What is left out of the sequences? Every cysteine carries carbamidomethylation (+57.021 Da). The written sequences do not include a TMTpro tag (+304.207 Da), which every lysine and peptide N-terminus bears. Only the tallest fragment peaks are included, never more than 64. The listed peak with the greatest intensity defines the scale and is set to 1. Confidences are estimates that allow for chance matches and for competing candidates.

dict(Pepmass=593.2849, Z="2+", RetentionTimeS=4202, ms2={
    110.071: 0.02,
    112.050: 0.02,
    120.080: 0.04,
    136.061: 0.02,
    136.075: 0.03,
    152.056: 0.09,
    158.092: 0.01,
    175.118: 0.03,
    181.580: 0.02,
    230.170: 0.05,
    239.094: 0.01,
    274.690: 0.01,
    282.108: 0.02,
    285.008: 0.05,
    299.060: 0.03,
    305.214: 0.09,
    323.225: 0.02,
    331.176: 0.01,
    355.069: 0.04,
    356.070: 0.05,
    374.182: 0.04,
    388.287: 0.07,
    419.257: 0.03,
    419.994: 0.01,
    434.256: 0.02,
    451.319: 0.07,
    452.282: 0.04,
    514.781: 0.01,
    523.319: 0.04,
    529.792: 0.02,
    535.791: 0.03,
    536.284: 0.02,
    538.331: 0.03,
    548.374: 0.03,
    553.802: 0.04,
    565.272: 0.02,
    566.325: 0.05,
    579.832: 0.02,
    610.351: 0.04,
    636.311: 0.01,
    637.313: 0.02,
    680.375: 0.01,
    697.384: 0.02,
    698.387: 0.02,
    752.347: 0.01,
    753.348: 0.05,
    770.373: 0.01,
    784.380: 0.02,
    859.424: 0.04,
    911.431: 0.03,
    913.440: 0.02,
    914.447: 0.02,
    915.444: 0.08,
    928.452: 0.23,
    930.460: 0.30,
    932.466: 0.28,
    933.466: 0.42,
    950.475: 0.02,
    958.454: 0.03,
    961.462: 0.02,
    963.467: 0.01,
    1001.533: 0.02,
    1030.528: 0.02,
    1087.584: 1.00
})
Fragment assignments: Imm-F (120.080), y1-NH3 (158.092), y1 (175.118), intact tag (305.214), b1 (452.282), b2 (523.319), y5-H3PO4 (565.272), b3 (610.351), y6-H3PO4 (636.311), b4 (697.384)
Suggested sequence: FASSFS[Phospho]R (confidence 80%); or FASS[Phospho]FSR (confidence 10%)
Protein: Pleckstrin homology domain-containing family G member 3 (Plekhg3, Q4VAC9)
Neutral mass: 1184.555 Da

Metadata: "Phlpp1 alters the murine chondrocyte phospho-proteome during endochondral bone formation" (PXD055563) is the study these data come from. Sample from Mus musculus. Experimental condition: material: chondrocytes; extract: phosphopeptide enriched (Fe-NTA); fraction: 02. Cleaved with trypsin. Data were collected on Orbitrap Fusion Lumos.